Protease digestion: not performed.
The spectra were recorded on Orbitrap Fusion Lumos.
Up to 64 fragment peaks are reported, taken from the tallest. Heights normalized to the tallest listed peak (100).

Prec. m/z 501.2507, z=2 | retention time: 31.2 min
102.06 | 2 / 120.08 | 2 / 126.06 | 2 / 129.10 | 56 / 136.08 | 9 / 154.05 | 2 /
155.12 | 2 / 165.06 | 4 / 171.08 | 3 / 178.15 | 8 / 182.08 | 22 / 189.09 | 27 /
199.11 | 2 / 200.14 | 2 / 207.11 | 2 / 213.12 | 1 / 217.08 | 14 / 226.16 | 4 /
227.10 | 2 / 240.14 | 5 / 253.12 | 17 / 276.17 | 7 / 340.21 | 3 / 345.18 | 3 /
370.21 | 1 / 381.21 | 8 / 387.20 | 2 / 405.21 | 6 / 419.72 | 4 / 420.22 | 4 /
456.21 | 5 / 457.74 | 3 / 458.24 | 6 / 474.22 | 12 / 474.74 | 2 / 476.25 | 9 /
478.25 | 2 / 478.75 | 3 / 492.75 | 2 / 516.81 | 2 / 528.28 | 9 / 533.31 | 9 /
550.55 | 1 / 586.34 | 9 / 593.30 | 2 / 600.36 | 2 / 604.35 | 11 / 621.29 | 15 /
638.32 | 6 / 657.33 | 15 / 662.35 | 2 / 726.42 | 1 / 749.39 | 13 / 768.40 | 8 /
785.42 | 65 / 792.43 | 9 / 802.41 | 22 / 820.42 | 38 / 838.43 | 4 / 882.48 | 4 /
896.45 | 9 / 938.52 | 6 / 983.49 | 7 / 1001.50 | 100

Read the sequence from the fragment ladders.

Converting the precursor at m/z 501.2507 (2+) to neutral mass gives 1000.487 Da.

y series read C-terminus first; origin at water plus a proton (19.018):
y1 182.08: +163.06 = Y
y2 253.12: +71.04 = A
y3 381.21: +128.09 = K
y4 528.28: +147.07 = F
y5 657.33: +129.05 = E
y6 785.42: +128.09 = K
Taking the last y ion from MH+ leaves 216.07 = a gap, perhaps C + L/I, or D + T, or E + S

b ions: N-terminus first, starting mass one proton (1.007):
b2 217.08: +216.07 = a gap, perhaps D + T, or E + S
b3 345.18: +128.10 = K
b4 474.22: +129.04 = E
b5 621.29: +147.07 = F
b6 749.39: +128.10 = K
b7 820.42: +71.03 = A
Last b ion to MH+ minus water: 163.06 = Y

So far the sequence reads [216.07]KEFKAY, with masses in place of the unread parts.

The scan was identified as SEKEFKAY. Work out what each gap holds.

Gap 216.07 -> SE (216.075)
Whole peptide: calculated 1000.487 Da, measured 1000.487.

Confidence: confident, 99%
Assignments: 1001.50 is parent | 785.42 is y6 | 820.42 is b7 | 189.09 is a2 | 802.41 is b7-18 | 182.08 is y1 | 253.12 is y2 | 621.29 is b5 | 657.33 is y5 | 217.08 is b2 | 749.39 is b6 | 474.22 is b4 | 528.28 is y4 | 533.31 is internal-KEFK | 792.43 is a7 | 476.25 is internal-EFKA | 896.45 is y7-18 | 136.08 is imm. Y | 381.21 is y3 | 768.40 is y6-17 | 276.17 is internal-FK | 405.21 is internal-KEF | 456.21 is b4-18 | 457.74 is y7^2 | 345.18 is b3 | 120.08 is imm. F | 102.06 is imm. E | 593.30 is a5 | 387.20 is internal-KEF-18 | 200.14 is internal-KA